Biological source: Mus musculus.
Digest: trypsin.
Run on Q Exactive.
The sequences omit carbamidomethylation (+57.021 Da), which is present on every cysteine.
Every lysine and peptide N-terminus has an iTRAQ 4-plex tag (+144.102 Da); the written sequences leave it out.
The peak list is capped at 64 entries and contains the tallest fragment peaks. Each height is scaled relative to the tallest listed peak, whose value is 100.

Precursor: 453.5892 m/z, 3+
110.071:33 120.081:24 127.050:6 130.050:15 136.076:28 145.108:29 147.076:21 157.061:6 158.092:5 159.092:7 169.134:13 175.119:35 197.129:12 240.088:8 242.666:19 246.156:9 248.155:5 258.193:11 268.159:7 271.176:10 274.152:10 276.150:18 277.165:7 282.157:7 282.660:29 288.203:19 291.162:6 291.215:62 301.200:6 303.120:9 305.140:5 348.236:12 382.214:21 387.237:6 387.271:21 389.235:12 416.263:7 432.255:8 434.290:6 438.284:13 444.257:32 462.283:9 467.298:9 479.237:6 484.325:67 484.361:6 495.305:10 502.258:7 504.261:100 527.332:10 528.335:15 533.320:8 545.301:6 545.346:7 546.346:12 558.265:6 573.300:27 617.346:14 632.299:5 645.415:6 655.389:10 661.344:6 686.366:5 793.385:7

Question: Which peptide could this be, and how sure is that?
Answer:
1. MIDLSGNPVLR (0.99)

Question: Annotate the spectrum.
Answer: y1 at 175.12, y2 at 288.20, y3 at 387.27, y4 at 484.33, y4++ at 242.67, y6 at 655.39, b1 at 276.15, b2 at 389.24, b3 at 504.26, b4 at 617.35, y1-NH3 at 158.09, y2-NH3 at 271.18, y4-NH3 at 467.30, b5-H2O at 686.37, a1 at 248.16, intact tag at 145.11

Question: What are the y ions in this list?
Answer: y1, y2, y3, y4 and y6.